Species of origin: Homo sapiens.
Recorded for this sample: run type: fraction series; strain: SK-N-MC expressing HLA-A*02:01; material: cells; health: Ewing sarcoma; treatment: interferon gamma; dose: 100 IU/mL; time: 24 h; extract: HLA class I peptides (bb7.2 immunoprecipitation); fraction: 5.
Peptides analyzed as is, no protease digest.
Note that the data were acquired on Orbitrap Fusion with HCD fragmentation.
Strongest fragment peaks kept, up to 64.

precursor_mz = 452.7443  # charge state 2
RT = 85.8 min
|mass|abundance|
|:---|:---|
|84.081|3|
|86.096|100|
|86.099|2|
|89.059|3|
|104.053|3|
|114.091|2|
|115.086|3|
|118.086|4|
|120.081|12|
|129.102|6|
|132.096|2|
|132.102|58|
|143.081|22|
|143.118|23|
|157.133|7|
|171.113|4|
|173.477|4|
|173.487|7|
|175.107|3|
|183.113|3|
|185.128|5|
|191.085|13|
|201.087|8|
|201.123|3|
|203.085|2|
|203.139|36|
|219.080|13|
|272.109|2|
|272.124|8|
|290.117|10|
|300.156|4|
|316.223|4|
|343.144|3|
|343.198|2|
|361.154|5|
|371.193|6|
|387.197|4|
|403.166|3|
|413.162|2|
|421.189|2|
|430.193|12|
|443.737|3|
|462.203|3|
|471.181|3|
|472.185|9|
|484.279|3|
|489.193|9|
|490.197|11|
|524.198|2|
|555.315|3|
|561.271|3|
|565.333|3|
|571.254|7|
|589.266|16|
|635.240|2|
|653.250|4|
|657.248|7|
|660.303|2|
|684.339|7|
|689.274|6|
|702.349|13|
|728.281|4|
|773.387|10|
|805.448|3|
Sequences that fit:
1) SMAAEVIAL: very strong
Molecular formula: C39H69N9O13S | Theoretical neutral mass: 903.4736 Da | Error: +0.5 ppm | Share of listed intensity explained: 71% | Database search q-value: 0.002 | Species: Homo sapiens | Measured neutral mass: 903.474 Da | Order not shown by the fragments: S1-M2
Peak assignments: 86.096: immonium L/I, 104.053: immonium M, 114.091: y(1)-H2O, 115.086: internal AA-CO, 132.102: y(1), 143.081: internal AA, 185.128: y(2)-H2O, 191.085: a(2), 201.087: internal AE, 203.085: internal MA, 203.139: y(2), 219.080: b(2), 272.109: b(3)-H2O, 272.124: internal AAE, 290.117: b(3), 300.156: internal AEV, 316.223: y(3), 343.144: b(4)-H2O, 361.154: b(4), 371.193: internal AAEV, 403.166: internal MAAE, 443.737: parent-H2O²⁺, 462.203: a(5), 472.185: b(5)-H2O, 490.197: b(5), 561.271: a(6), 571.254: b(6)-H2O, 589.266: b(6), 684.339: b(7)-H2O, 702.349: b(7), 773.387: b(8)